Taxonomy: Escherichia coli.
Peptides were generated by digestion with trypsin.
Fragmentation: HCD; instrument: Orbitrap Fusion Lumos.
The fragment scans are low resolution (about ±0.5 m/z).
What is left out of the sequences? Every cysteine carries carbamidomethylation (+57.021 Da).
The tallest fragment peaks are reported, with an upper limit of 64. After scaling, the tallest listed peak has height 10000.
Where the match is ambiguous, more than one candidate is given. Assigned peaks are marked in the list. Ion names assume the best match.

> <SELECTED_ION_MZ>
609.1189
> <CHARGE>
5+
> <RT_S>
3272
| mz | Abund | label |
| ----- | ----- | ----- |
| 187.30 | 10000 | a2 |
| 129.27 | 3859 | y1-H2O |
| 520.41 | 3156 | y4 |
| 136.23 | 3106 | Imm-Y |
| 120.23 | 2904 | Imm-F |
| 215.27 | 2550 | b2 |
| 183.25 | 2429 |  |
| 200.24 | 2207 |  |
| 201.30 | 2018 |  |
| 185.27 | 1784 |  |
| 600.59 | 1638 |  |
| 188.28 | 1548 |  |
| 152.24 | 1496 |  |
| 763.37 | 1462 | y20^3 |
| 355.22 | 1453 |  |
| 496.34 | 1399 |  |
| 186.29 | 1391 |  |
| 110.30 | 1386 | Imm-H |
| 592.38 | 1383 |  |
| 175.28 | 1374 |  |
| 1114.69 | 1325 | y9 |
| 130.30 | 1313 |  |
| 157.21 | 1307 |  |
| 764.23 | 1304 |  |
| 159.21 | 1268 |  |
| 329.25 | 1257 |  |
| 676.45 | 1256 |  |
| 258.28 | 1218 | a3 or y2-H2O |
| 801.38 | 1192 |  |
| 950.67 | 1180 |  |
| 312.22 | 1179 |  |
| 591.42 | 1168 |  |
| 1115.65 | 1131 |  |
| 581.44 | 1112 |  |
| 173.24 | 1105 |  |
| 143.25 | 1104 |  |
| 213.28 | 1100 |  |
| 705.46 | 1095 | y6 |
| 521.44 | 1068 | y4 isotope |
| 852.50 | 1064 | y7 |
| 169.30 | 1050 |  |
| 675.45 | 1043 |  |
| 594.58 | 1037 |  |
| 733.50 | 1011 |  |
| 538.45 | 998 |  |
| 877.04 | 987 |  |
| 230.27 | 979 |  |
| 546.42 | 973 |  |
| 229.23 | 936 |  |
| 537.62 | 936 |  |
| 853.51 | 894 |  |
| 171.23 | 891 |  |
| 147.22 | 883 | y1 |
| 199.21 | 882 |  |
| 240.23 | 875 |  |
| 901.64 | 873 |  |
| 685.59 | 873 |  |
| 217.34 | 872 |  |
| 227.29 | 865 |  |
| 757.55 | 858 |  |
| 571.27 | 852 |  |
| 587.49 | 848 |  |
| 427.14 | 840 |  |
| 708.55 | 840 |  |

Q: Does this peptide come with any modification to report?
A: No, none to report.

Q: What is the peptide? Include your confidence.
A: TLAQEVLGTTKVTYGEHVFDFGKPFEK - confident, 99%